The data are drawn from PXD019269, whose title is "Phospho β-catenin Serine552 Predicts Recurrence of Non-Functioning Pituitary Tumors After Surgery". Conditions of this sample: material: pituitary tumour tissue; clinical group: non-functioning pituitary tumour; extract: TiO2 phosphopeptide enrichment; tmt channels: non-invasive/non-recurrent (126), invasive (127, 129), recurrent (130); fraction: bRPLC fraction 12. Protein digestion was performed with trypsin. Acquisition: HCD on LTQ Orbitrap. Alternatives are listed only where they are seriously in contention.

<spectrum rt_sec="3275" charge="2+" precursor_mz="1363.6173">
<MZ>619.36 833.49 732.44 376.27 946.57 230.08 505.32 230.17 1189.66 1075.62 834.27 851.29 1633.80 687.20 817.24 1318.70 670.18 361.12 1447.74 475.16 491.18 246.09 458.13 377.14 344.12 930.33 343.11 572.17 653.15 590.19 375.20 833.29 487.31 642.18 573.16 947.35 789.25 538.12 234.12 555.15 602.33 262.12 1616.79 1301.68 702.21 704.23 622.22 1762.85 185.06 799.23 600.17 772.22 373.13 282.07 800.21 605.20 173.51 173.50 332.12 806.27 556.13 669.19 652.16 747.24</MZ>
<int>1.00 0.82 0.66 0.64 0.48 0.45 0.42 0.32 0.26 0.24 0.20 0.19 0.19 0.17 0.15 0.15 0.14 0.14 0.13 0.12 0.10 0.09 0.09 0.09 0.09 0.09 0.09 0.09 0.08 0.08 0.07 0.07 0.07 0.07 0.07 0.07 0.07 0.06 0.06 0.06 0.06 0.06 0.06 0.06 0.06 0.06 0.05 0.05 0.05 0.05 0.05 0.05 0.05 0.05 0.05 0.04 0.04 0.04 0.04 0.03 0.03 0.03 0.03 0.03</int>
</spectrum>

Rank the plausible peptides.
DNMNDNFLEGEEENELTLNEK[+229.1629] (very high)

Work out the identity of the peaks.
{"376.27": "y1", "505.32": "y2", "619.36": "y3", "732.44": "y4", "833.49": "y5", "946.57": "y6", "1075.62": "y7", "1189.66": "y8", "1318.70": "y9", "1447.74": "y10", "1633.80": "y12", "1762.85": "y13", "230.08": "b2", "361.12": "b3", "475.16": "b4", "590.19": "b5", "704.23": "b6", "851.29": "b7", "487.31": "y2-H2O", "602.33": "y3-NH3", "1301.68": "y9-NH3", "1616.79": "y12-NH3", "343.11": "b3-H2O", "458.13": "b4-NH3", "572.17": "b5-H2O", "573.16": "b5-NH3", "687.20": "b6-NH3", "833.29": "b7-H2O", "834.27": "b7-NH3", "947.35": "b8-NH3", "234.12": "int. NF-CO", "246.09": "int. NM", "262.12": "int. NF", "344.12": "int. NDN", "373.13": "int. EEN", "375.20": "int. NFL", "377.14": "int. DNF", "491.18": "int. NDNF", "230.17": "intact tag"}